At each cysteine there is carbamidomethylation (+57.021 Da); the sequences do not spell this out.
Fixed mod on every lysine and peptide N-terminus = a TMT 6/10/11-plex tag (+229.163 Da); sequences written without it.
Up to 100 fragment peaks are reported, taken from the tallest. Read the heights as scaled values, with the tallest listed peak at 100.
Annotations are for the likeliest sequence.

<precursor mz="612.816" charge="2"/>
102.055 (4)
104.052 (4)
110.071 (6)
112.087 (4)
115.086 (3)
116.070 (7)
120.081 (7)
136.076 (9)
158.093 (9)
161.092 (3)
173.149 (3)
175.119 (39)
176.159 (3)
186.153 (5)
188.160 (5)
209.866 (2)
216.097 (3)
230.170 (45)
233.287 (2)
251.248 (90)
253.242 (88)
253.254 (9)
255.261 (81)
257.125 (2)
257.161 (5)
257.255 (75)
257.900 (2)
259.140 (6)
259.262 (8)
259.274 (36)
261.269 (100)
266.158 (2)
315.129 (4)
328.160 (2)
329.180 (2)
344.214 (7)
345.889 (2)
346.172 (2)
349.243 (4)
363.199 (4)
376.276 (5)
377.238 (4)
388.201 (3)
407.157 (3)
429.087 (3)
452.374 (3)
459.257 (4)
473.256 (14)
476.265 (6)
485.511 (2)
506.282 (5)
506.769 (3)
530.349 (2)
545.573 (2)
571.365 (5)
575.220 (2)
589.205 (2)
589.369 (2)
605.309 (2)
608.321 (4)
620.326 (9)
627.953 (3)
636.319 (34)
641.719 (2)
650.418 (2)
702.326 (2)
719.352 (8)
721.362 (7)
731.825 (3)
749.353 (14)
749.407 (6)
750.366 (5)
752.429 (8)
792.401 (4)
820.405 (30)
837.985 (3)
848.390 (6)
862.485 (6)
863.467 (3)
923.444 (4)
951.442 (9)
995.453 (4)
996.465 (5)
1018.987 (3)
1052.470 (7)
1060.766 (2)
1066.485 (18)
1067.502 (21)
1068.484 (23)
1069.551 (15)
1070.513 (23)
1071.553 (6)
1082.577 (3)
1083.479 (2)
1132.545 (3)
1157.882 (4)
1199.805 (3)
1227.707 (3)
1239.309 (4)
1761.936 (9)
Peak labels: 175.119 -> y1; 476.265 -> y4; 605.309 -> y5; 719.352 -> y6; 848.390 -> y7; 377.238 -> b1; 506.282 -> b2; 620.326 -> b3; 820.405 -> b5; 951.442 -> b6; 158.093 -> y1-NH3; 257.161 -> y2-NH3; 388.201 -> y3-NH3; 702.326 -> y6-NH3; 349.243 -> a1; 923.444 -> a6; 102.055 -> immonium E; 104.052 -> immonium M; 112.087 -> immonium R-NH3; 120.081 -> immonium F; 230.170 -> cleaved tag
What it could be: {"FENEAMVR": "very high"}
Mods: only the fixed ones
Molecular formula: C50[13C]4H86N13[15N]O16S
Backbone bonds with an ion: 7 of 7
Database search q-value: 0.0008
Taxon: Mytilus galloprovincialis
Residues whose order the peaks leave open: none
Probably co-isolated: NEYILSTR, charge 2, m/z 612.84; its peaks: 363.199 -> y3; 473.256 -> b2; 589.369 -> y5; 636.319 -> b3; 749.407 -> b4; 752.429 -> y6; 862.485 -> b5

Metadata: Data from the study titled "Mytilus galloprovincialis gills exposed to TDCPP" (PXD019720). Species: Mytilus galloprovincialis. The peptides come from proteins digested with trypsin. The data come from LTQ Orbitrap Elite.